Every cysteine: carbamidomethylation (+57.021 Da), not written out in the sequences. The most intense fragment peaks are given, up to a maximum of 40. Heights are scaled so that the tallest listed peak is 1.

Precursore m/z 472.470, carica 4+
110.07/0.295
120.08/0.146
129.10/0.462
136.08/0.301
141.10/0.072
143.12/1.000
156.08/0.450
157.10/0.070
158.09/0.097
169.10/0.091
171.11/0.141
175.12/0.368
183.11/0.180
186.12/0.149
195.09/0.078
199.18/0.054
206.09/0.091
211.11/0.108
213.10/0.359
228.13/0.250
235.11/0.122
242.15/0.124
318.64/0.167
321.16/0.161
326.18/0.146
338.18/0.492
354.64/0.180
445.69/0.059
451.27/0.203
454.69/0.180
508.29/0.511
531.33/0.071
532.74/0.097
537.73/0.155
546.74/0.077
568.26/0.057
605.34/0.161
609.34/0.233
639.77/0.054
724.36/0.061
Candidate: LNVGGNDISPSADTGLYR and a calcium ion in place of two protons (+37.947 Da), position not fixed by the fragments
Estimated probability: 40%
Observed mass: 1885.851 Da
Fragment assignments:
- 175.12: y1 +R
- 338.18: y2 +Y
- 451.27: y3 +L
- 508.29: y4 +G
- 609.34: y5 +T
- 724.36: y6 +D
- 228.13: b2 +LN
- 158.09: y1-NH3
- 321.16: y2-NH3
- 211.11: b2-NH3
- 136.08: imm(Y)

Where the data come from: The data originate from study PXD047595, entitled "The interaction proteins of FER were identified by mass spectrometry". Organism of origin: Arabidopsis thaliana. Sample details: genotype: FER-GFP transgenic; treatment: FER-GFP pull-down. The peptides result from digestion with trypsin. MS2 spectra: HCD, acquired on Q Exactive Plus.